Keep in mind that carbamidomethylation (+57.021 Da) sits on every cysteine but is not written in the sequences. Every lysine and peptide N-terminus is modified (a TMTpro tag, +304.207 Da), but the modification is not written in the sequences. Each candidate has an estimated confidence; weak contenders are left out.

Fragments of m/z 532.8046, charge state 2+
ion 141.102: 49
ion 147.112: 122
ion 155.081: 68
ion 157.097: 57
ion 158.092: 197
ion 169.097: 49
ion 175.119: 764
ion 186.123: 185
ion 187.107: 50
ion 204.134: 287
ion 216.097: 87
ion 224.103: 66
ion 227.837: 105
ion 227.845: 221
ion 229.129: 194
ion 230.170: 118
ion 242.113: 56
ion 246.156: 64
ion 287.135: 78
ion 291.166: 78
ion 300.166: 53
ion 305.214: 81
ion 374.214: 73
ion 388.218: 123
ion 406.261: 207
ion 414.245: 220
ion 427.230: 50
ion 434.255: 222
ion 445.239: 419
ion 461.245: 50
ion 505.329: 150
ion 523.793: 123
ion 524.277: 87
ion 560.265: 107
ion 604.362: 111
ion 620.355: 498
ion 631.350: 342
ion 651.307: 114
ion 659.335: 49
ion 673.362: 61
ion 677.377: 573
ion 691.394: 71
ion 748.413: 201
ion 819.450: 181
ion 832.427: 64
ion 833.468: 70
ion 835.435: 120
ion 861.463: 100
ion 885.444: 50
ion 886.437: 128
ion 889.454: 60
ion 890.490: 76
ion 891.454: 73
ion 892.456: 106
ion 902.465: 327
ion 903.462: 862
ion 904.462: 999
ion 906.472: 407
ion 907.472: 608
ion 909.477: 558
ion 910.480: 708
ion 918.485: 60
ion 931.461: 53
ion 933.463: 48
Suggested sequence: EVASGAAR [0.99]
PTMs: only the fixed ones | Molecular formula: C38[13C]7H78N12[15N]2O15 | Precursor error: -0.0 ppm | Intensity explained: 27% | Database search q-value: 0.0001
Fragment annotation: 158.09 = y1-NH3 | 175.12 = y1 | 216.10 = ASG internal | 229.13 = y2-NH3 | 246.16 = y2 | 287.14 = ASGA internal | 300.17 = y3-NH3 | 305.21 = cleaved tag | 374.21 = y4 | 406.26 = a1 | 434.26 = b1 | 461.25 = y5 | 505.33 = a2 | 523.79 = precursor-H2O++ | 604.36 = b3 | 631.35 = y7 | 691.39 = b4 | 748.41 = b5 | 819.45 = b6 | 890.49 = b7

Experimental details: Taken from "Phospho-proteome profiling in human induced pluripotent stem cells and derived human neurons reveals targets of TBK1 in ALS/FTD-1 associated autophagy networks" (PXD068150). The analysed material came from Homo sapiens. Experimental condition: method: TMTpro 18-plex, Orbitrap HCD MS2. Peptides were produced with trypsin as the protease. The technique used to fragment the peptides was HCD.